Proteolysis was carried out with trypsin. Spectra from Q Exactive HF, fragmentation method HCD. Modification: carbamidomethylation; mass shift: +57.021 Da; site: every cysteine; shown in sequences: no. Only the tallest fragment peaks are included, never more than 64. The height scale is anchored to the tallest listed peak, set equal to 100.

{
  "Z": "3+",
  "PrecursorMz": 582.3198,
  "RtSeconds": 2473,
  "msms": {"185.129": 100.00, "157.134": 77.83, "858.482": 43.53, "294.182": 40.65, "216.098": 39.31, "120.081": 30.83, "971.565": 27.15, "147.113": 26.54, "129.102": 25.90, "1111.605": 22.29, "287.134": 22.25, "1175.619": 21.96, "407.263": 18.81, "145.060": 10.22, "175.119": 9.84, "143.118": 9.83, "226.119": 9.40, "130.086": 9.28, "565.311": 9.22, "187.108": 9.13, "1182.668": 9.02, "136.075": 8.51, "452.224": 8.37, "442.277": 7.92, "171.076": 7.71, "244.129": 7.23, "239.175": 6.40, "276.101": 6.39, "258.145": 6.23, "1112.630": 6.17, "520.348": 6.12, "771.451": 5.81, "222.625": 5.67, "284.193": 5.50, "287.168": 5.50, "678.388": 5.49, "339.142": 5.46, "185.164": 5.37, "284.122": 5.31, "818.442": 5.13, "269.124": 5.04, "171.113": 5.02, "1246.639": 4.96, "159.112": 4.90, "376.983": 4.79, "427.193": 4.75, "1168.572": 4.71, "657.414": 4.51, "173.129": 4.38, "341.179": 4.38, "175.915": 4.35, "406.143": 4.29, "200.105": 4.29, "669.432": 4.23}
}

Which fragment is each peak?
* 147.11 = y1
* 294.18 = y2
* 407.26 = y3
* 520.35 = y4
* 657.41 = y5
* 771.45 = y6
* 858.48 = y7
* 971.57 = y8
* 1175.62 = y10
* 1246.64 = y11
* 185.13 = b2
* 284.19 = b3
* 129.10 = y1-H2O
* 130.09 = y1-NH3
* 1182.67 = y11-CH4SO
* 157.13 = a2
* 143.12 = int. AV-CO
* 145.06 = int. SG
* 159.11 = int. VS-CO
* 171.11 = int. AV
* 187.11 = int. VS
* 216.10 = int. SGA
* 226.12 = int. VSG-H2O
* 244.13 = int. VSG
* 258.15 = int. AVS
* 276.10 = int. AGM[Oxidation]
* 287.13 = int. SGAA
* 339.14 = int. SNH
* 452.22 = int. ISNH
* 120.08 = immonium F

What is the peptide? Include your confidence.
IAVSGAAGM[Oxidation]ISNHLLFK [secure, 99%]

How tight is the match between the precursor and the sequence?
The deviation from the calculated m/z of 582.3187 is +1.9 ppm.